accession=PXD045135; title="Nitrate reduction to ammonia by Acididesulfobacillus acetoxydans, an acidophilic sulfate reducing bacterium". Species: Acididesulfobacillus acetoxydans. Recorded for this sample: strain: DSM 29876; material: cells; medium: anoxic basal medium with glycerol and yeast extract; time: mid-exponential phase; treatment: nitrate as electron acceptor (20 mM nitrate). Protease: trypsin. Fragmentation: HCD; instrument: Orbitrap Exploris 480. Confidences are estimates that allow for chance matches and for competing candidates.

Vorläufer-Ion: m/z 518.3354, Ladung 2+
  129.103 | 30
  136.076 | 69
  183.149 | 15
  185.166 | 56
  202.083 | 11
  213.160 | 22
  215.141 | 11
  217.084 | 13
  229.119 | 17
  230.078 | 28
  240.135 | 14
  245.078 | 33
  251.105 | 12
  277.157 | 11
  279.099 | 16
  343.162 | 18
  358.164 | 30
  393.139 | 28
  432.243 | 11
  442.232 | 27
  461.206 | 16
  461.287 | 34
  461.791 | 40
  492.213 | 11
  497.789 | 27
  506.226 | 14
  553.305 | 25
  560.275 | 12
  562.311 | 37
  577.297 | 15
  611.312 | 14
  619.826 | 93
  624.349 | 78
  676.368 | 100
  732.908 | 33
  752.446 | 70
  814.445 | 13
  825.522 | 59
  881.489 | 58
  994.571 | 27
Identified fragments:
| m/z | ion |
|---|---|
| 825.522 | y7+ |
| 461.791 | y8++ |
| 183.149 | a2+ |
Best hit: LPPVLDLIR (confidence 90%)
Chemical formula: C49H86N12O12
Calculated mass: 1034.6488 Da
Matched intensity: 9%
Cleavages seen: 2 of 8
Measured neutral mass: 1034.656 Da
Likely interfering peptide: VLNDYLLDELEKYTKRG (4+, m/z 518.03): b2+ 213.160, b4+ 442.232, y4+ 461.287, y5+ 624.349, y6+ 752.446, y7+ 881.489, y8+ 994.571